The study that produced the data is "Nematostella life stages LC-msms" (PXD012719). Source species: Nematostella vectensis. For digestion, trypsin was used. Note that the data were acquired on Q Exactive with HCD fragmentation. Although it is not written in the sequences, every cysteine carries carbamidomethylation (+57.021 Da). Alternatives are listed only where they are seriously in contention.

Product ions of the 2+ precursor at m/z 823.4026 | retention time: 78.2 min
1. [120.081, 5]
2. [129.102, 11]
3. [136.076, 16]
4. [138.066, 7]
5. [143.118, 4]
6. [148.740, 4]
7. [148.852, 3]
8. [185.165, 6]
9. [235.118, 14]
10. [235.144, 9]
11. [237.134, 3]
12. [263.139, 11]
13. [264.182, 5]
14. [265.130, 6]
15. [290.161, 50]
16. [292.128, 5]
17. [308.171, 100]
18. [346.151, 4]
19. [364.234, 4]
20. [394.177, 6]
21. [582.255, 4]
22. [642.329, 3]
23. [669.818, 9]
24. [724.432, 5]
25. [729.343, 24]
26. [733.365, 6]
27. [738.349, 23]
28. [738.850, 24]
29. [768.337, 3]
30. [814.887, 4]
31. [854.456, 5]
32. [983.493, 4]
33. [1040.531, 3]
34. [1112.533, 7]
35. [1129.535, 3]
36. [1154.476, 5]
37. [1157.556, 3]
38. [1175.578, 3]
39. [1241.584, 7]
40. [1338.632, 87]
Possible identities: {"AVHPEEELRGFAQY": "good, 90%"}
Modifications: none | Error: +0.6 ppm | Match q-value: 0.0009 | Protein match: Vitellogenin (NEMVEDRAFT_v1g205229, A7S177) | Residues: 362-375 | Species: Nematostella vectensis | Observed mass: 1644.791 Da | Order not shown by the fragments: A1-V2, L8-Y14
Peak identities:
1. [120.081, 5] <imm(F)>
2. [129.102, 11] <?>
3. [136.076, 16] <imm(Y)>
4. [138.066, 7] <?>
5. [143.118, 4] <a2>
6. [148.740, 4] <?>
7. [148.852, 3] <?>
8. [185.165, 6] <?>
9. [235.118, 14] <HP internal>
10. [235.144, 9] <?>
11. [237.134, 3] <VH internal>
12. [263.139, 11] <?>
13. [264.182, 5] <?>
14. [265.130, 6] <?>
15. [290.161, 50] <b3-H2O>
16. [292.128, 5] <y2-H2O>
17. [308.171, 100] <b3>
18. [346.151, 4] <?>
19. [364.234, 4] <?>
20. [394.177, 6] <?>
21. [582.255, 4] <?>
22. [642.329, 3] <?>
23. [669.818, 9] <y11++>
24. [724.432, 5] <?>
25. [729.343, 24] <y12-H2O++>
26. [733.365, 6] <?>
27. [738.349, 23] <y12++>
28. [738.850, 24] <y12++ 13C>
29. [768.337, 3] <?>
30. [814.887, 4] <precursor-NH3++>
31. [854.456, 5] <y7>
32. [983.493, 4] <y8>
33. [1040.531, 3] <?>
34. [1112.533, 7] <y9>
35. [1129.535, 3] <?>
36. [1154.476, 5] <?>
37. [1157.556, 3] <?>
38. [1175.578, 3] <?>
39. [1241.584, 7] <y10>
40. [1338.632, 87] <y11>